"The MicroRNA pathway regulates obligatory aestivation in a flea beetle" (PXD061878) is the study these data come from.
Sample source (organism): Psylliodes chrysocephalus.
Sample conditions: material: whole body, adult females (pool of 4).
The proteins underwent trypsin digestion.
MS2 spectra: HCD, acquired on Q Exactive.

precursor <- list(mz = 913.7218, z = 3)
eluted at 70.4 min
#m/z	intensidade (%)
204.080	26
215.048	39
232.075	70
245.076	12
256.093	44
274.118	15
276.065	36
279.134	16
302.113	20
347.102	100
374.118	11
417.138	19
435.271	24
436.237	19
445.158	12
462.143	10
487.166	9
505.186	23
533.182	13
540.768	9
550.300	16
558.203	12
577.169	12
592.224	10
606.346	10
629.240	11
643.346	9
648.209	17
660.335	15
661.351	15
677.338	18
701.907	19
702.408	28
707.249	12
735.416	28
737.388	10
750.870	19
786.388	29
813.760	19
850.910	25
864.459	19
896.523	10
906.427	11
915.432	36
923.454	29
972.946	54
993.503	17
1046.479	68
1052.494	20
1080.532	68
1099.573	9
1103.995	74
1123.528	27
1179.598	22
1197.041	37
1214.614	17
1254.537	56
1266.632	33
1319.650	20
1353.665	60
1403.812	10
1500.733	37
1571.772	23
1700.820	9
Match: AC(cam)DWDFDEEAFSSVSEEGKDFIR
Estimated confidence: near certain
Calculated monoisotopic mass: 2738.1442 Da | Precursor error: -0.2 ppm | Matched intensity: 73% | Backbone bonds with an ion: 18 of 22 | Residues the ladder does not order: A1-C2, G18-K19, F21-R23
Peak assignments:
mz,ion
204.080,a2
232.075,b2
245.076,int DE
274.118,int DW-CO
276.065,int C(cam)D
302.113,int DW
347.102,b3
374.118,int DEE
417.138,int DWD
435.271,y3
445.158,int DEEA
462.143,int C(cam)DW
505.186,a4
533.182,b4
540.768,y9^2
550.300,y4
577.169,int C(cam)DWD
648.209,b5
677.338,y12^2
735.416,y6
750.870,y13^2
786.388,y14^2
850.910,y15^2
864.459,y7
906.427,y16-H2O^2
915.432,y16^2
972.946,y17^2
993.503,y8
1046.479,y18^2
1080.532,y9
1103.995,y19^2
1179.598,y10
1197.041,y20^2
1254.537,y21^2
1266.632,y11
1353.665,y12
1500.733,y13
1571.772,y14
1700.820,y15